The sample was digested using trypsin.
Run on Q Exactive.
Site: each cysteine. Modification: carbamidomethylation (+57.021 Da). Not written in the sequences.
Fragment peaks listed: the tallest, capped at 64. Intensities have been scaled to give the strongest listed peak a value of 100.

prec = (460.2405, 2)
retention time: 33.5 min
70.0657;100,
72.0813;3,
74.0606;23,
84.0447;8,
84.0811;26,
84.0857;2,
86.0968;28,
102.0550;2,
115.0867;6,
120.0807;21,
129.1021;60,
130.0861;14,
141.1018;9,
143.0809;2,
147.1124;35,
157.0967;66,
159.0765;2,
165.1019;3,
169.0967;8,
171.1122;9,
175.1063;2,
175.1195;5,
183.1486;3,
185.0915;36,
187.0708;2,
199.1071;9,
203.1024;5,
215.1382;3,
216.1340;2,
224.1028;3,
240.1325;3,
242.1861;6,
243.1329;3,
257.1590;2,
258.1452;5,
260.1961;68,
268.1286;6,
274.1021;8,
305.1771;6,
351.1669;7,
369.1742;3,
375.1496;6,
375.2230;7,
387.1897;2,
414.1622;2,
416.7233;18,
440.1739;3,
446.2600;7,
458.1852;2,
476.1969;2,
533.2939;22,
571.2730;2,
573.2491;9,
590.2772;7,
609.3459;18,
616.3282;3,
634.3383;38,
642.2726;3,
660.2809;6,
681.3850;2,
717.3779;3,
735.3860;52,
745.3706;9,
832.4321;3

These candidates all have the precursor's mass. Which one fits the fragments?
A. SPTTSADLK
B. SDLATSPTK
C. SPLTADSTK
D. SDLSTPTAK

Answer: A (SPTTSADLK). b and y ions that find a matching peak: 12 for A, 5 for B, 5 for C and 3 for D.

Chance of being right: 99%
Peak identities: immonium P (70.0657), immonium T (74.0606), immonium K-NH3 (84.0811), immonium L/I (86.0968), y1-H2O (129.1021), y1-NH3 (130.0861), y1 (147.1124), a2 (157.0967), int(SA) (159.0765), int(PT-CO) (171.1122), int(TT-CO) (175.1063), b2 (185.0915), int(AD) (187.0708), int(PT) (199.1071), int(TT) (203.1024), y2-H2O (242.1861), a3 (258.1452), y2 (260.1961), b3-H2O (268.1286), int(SAD) (274.1021), b4-H2O (369.1742), int(TSAD) (375.1496), y3 (375.2230), b4 (387.1897), y8^2+ (416.7233), y4 (446.2600), y5 (533.2939), int(PTTSAD) (573.2491), y6-H2O (616.3282), y6 (634.3383), b7-H2O (642.2726), b7 (660.2809), y7-H2O (717.3779), y7 (735.3860), y8 (832.4321)